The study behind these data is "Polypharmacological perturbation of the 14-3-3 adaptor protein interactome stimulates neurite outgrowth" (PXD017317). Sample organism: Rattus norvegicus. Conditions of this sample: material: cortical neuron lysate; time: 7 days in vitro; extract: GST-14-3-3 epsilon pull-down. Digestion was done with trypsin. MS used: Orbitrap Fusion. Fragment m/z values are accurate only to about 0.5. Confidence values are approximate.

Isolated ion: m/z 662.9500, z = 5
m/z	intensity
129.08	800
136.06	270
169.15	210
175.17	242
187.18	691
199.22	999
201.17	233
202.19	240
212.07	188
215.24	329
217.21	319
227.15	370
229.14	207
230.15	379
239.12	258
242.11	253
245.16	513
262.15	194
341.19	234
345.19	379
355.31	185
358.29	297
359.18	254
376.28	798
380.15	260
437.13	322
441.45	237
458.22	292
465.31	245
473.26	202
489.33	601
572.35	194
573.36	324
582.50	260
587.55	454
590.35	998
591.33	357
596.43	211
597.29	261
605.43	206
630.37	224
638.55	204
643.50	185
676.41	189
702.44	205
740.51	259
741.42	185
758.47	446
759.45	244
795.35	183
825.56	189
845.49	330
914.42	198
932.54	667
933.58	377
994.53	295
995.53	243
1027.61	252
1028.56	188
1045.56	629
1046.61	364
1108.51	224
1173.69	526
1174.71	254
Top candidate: IITHPNFNGNTLDNDIMLIKLSSPATLNSR picked at isotope +1
Assignment confidence: tentative, 55%
Runners-up: IITHPNFN(+0.98)GNTLDNDIMLIKLSSPATLNSR [speculative, 25%]; IITHPNFNGNTLDN(+0.98)DIMLIKLSSPATLNSR [speculative, 5%]
Protein's organism: Sus scrofa
Neutral mass: 3309.714 Da (M+1 peak)
Fragment ions for the leading candidate:
129.08	800	unknown
136.06	270	unknown
169.15	210	unknown
175.17	242	y1
187.18	691	unknown
199.22	999	a2
201.17	233	unknown
202.19	240	unknown
212.07	188	unknown
215.24	329	unknown
217.21	319	unknown
227.15	370	b2
229.14	207	unknown
230.15	379	unknown
239.12	258	unknown
242.11	253	unknown
245.16	513	y4(2+) or y2-NH3
262.15	194	y2
341.19	234	unknown
345.19	379	unknown
355.31	185	unknown
358.29	297	y3-H2O
359.18	254	unknown
376.28	798	y3
380.15	260	unknown
437.13	322	unknown
441.45	237	unknown
458.22	292	unknown
465.31	245	b4
473.26	202	unknown
489.33	601	y4
572.35	194	y5-H2O
573.36	324	y5-NH3
582.50	260	unknown
587.55	454	unknown
590.35	998	y5
591.33	357	y5 isotope
596.43	211	unknown
597.29	261	unknown
605.43	206	b11(2+)
630.37	224	unknown
638.55	204	unknown
643.50	185	unknown
676.41	189	b6
702.44	205	unknown
740.51	259	y7-H2O
741.42	185	unknown
758.47	446	y7
759.45	244	y7 isotope
795.35	183	unknown
825.56	189	unknown
845.49	330	y8
914.42	198	y9-H2O
932.54	667	y9
933.58	377	y9 isotope
994.53	295	b9 or y18(2+)
995.53	243	unknown
1027.61	252	y10-H2O
1028.56	188	unknown
1045.56	629	y10
1046.61	364	y10 isotope
1108.51	224	b10
1173.69	526	y11
1174.71	254	y11 isotope